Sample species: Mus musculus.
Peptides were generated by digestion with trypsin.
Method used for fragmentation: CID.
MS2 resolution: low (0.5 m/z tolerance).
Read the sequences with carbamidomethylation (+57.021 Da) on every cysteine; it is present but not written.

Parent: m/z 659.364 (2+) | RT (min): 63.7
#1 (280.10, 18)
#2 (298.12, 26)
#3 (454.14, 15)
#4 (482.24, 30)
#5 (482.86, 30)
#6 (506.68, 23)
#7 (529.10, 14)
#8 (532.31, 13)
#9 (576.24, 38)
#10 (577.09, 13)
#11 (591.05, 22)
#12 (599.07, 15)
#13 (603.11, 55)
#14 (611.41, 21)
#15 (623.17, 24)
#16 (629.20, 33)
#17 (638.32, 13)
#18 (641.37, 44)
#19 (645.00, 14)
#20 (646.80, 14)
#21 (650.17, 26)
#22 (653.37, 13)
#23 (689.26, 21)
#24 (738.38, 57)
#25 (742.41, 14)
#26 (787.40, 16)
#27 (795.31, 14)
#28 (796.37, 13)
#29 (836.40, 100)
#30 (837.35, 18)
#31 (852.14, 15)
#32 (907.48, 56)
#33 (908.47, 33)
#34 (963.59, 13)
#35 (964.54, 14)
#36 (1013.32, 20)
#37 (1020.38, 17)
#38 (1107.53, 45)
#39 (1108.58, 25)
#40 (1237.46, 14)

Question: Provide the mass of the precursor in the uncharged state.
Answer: The m/z less the proton mass (1.00728), all multiplied by 2, is 1316.713 Da.

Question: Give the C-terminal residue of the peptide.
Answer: Lysine, i.e. K.

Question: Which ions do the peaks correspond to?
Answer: y4 (576.24), y5 (689.26), y6 (836.40), y7 (907.48), y7++ (454.14), y8 (1020.38), y9 (1107.53), y10++ (603.11), b3 (298.12), b5 (482.24), b6 (629.20), b7 (742.41), b3-H2O (280.10), prec-H2O++ (650.17), y4 isotope (577.09), y6 isotope (837.35), y7 isotope (908.47), y9 isotope (1108.58)

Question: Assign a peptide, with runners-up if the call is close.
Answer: LPSLAFLYMEK[Label:13C(6)]
Certainty: near certain